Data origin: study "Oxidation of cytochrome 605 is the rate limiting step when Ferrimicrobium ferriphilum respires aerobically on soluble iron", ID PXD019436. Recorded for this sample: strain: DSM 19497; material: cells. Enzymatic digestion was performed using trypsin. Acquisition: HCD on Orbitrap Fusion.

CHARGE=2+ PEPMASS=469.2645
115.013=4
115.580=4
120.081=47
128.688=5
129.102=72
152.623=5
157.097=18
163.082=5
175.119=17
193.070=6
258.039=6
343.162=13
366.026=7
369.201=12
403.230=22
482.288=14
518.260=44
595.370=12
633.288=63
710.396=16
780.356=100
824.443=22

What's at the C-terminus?
R (arginine).

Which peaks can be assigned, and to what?
175.119: y1+
343.162: b3+
369.201: y3+
482.288: y4+
595.370: y5+
710.396: y6+
824.443: y7+

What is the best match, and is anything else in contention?
- INDLLGHR [confident, 99%]

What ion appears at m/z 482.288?
You are looking at y4+ at m/z 482.288, which corresponds to the last 4 residues (LGHR), charge 1+.

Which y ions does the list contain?
y1, y3, y4, y5, y6 and y7.